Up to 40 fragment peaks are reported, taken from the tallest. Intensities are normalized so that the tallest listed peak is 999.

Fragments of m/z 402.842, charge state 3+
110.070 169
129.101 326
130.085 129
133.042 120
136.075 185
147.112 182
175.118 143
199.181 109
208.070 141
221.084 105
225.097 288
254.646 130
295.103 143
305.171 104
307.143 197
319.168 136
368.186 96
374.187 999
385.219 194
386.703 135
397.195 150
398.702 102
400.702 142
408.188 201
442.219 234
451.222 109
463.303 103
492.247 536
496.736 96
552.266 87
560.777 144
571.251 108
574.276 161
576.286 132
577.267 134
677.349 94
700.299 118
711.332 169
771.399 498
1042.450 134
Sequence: M[Oxidation]QGYHDFHR
Confidence in the match: 0.90
Formula: C52H71N17O15S; Calculated mass: 1205.5036 Da; Backbone bonds with an ion: 3 of 8; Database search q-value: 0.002; Neutral mass: 1205.504 Da
Annotated peaks:
110.070 169 Imm-H
129.101 326 ?
130.085 129 ?
133.042 120 ?
136.075 185 Imm-Y
147.112 182 ?
175.118 143 y1
199.181 109 ?
208.070 141 ?
221.084 105 ?
225.097 288 ?
254.646 130 ?
295.103 143 ?
305.171 104 ?
307.143 197 ?
319.168 136 ?
368.186 96 ?
374.187 999 ?
385.219 194 ?
386.703 135 ?
397.195 150 ?
398.702 102 ?
400.702 142 ?
408.188 201 ?
442.219 234 y3-NH3
451.222 109 ?
463.303 103 ?
492.247 536 ?
496.736 96 ?
552.266 87 ?
560.777 144 ?
571.251 108 ?
574.276 161 y4
576.286 132 ?
577.267 134 ?
677.349 94 ?
700.299 118 ?
711.332 169 y5
771.399 498 ?
1042.450 134 y8-NH3

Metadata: The biological material was derived from Drosophila melanogaster. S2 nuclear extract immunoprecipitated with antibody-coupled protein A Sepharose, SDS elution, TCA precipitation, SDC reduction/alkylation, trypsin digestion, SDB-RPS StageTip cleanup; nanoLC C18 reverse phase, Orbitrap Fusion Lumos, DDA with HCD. The sample: strain: S2 cells; material: nuclear extract; extract: immunoprecipitation eluate. Protease used: trypsin. Acquisition was done on Orbitrap Fusion Lumos.